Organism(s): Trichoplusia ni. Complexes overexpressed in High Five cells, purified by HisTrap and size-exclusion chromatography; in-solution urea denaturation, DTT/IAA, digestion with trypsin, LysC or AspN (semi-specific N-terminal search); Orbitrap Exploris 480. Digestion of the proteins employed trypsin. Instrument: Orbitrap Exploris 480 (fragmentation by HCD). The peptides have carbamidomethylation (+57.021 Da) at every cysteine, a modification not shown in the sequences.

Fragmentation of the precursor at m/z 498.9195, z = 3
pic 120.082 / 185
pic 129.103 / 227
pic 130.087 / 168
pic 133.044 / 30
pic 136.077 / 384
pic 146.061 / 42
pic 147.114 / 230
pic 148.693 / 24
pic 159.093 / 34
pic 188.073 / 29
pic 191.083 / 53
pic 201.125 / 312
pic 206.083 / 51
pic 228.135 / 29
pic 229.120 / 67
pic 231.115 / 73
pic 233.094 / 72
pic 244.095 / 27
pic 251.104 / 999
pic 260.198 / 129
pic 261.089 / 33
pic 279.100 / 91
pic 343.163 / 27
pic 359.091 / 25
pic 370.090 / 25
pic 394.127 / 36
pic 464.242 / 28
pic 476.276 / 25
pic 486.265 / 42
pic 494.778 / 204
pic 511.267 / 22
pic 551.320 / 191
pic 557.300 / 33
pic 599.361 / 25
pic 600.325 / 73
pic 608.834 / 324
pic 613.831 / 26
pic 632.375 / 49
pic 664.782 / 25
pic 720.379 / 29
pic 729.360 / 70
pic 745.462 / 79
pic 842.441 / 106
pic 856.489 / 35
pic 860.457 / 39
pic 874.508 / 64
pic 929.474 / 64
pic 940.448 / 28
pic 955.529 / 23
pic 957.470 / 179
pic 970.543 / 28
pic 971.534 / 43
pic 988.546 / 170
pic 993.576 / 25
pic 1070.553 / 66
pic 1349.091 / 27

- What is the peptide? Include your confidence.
  DYDLNEIRSELK (near certain)

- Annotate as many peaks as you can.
  y1-H2O at 129.103, y1-NH3 at 130.087, immonium Y at 136.077, y1 at 147.114, internal-DL-CO at 201.125, internal-LN at 228.135, internal-DL at 229.120, internal-NE at 244.095, a2 at 251.104, y2 at 260.198, b2-H2O at 261.089, b2 at 279.100, internal-DLN at 343.163, b3 at 394.127, y4 at 476.276, y8-NH3²⁺ at 486.265, y8²⁺ at 494.778, y9²⁺ at 551.320, y10-NH3²⁺ at 600.325, y10²⁺ at 608.834, y5 at 632.375, y6 at 745.462, y7-H2O at 856.489, y7 at 874.508, y8-H2O at 970.543, y8 at 988.546

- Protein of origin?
  AT-rich interactive domain-containing protein 4A isoform X2 (LOC113504862, A0A7E5WQX1), residues 839 to 850.

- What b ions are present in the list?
  b2 and b3.